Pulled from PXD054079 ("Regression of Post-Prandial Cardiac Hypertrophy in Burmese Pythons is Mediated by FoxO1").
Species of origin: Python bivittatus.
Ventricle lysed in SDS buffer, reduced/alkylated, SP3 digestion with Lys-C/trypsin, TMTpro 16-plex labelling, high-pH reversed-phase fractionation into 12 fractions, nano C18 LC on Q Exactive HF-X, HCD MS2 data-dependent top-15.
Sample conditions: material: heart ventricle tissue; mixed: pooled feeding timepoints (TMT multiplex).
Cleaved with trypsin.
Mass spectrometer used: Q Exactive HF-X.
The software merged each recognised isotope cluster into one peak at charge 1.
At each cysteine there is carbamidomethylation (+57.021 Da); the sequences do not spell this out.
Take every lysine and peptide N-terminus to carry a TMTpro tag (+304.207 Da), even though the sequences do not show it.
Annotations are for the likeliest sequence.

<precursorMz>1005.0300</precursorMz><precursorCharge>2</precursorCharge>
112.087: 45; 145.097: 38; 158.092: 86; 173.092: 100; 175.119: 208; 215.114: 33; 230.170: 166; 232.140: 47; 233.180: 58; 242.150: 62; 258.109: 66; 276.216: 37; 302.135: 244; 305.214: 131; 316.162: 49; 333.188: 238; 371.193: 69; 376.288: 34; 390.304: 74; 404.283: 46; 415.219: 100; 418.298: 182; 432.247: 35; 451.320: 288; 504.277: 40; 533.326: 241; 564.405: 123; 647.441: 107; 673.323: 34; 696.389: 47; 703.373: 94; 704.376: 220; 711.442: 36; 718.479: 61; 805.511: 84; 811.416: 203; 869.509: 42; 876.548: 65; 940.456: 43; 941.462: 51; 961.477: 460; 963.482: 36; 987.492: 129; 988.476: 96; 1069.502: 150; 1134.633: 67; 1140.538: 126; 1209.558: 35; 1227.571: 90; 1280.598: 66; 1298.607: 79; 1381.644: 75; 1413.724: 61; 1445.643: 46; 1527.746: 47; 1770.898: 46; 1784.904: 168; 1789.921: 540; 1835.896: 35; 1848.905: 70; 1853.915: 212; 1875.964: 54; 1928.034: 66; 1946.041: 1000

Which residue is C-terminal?
Lysine [K].

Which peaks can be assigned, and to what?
[(305.21, "cleaved tag"), (390.30, "a1"), (418.30, "b1"), (451.32, "y1"), (533.33, "b2"), (564.41, "y2"), (647.44, "y3-CH4SO"), (696.39, "b3"), (711.44, "y3"), (718.48, "y4-CH4SO"), (805.51, "y5-CH4SO"), (811.42, "b4"), (869.51, "y5"), (876.55, "y6-CH4SO"), (940.46, "b5"), (941.46, "b5 isotope"), (1069.50, "b6"), (1134.63, "y8-CH4SO"), (1140.54, "b7"), (1209.56, "b8-H2O"), (1227.57, "b8"), (1280.60, "b9-H2O"), (1298.61, "b9"), (1381.64, "b10-CH4SO"), (1445.64, "b10"), (1527.75, "y11-CH4SO")]

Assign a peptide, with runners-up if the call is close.
LDYDEEASAM(ox)LK, 0.90

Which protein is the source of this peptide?
Hsc70-interacting protein (ST13, A0A9F2R6N5), residues 210 to 221.